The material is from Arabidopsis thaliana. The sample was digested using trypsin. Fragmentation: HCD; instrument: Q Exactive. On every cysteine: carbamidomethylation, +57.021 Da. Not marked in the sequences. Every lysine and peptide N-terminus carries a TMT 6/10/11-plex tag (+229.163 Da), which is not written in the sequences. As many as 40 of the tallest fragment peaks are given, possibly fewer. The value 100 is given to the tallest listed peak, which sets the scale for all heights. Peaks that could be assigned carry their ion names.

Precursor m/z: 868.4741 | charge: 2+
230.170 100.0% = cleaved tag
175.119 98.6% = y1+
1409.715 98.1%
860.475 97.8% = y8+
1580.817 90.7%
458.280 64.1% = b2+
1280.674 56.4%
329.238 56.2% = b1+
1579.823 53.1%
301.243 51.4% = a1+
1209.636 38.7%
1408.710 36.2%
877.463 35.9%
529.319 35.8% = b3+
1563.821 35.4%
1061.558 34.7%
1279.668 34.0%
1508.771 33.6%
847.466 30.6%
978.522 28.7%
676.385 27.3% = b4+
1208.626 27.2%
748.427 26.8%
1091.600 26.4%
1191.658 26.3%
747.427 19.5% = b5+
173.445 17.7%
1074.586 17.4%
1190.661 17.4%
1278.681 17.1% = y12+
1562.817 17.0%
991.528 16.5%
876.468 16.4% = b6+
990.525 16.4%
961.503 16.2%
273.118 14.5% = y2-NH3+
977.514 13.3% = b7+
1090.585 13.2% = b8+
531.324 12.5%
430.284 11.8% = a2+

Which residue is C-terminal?
Arginine (R)

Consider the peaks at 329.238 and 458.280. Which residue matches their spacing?
Observed difference: 129.042. Matching residue: glutamate (E). Residue mass: 129.043.

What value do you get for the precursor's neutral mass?
The value is 1734.934 Da, the product of (m/z − 1.00728) and 2.

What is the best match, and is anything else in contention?
VEAFAETLVSGLDR (confidence 99%)

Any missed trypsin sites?
No missed sites.

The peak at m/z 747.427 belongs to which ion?
That peak, m/z 747.427, is b5+: the first 5 residues (VEAFA), charge 1+.

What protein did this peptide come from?
PsbP domain-containing protein 3, chloroplastic (PPD3, Q9S720), residues 152 to 165.

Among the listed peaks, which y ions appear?
y1, y8 and y12.